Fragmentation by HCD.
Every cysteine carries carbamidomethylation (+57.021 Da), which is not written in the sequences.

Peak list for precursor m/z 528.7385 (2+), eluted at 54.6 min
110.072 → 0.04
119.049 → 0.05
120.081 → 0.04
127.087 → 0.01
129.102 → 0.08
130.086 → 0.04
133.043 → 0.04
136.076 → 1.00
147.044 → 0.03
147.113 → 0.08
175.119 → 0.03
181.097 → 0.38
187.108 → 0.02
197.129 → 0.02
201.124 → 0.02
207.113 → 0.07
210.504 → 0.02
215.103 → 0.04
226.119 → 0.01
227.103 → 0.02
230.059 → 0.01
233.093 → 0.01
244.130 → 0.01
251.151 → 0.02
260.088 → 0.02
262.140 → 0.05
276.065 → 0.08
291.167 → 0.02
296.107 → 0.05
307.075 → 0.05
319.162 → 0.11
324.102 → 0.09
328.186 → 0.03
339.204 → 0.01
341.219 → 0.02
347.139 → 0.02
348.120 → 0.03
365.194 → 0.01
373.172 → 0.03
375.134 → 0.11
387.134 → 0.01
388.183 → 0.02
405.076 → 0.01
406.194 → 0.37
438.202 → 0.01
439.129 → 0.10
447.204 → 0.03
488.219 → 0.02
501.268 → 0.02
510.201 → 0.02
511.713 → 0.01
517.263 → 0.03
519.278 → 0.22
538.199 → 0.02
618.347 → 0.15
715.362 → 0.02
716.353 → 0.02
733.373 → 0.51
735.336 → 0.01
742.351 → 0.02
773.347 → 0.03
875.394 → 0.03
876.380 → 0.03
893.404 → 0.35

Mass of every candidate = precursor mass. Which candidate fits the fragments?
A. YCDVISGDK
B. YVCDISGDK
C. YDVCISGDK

Option A: YCDVISGDK. Matched b and y fragment ions: 12 for A, 8 for B and 8 for C.

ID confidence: 0.99
Annotation:
136.076,imm. Y
733.373,y7
406.194,y4
893.404,y8
519.278,y5
618.347,y6
375.134,internal CDV
319.162,y3
439.129,b3
324.102,b2
147.113,y1
129.102,y1-H2O
276.065,internal CD
296.107,a2
262.140,y2
133.043,imm. C(cam)
130.086,y1-NH3
215.103,internal DV
373.172,internal ISGD
876.380,y8-NH3
447.204,y8++
328.186,internal DVI
875.394,y8-H2O
201.124,internal IS
715.362,y7-H2O
510.201,a4
187.108,internal DV-CO
388.183,y4-H2O
488.219,internal CDVI
501.268,y5-H2O
260.088,internal SGD
716.353,y7-NH3
538.199,b4
438.202,y8-H2O++
244.130,y2-H2O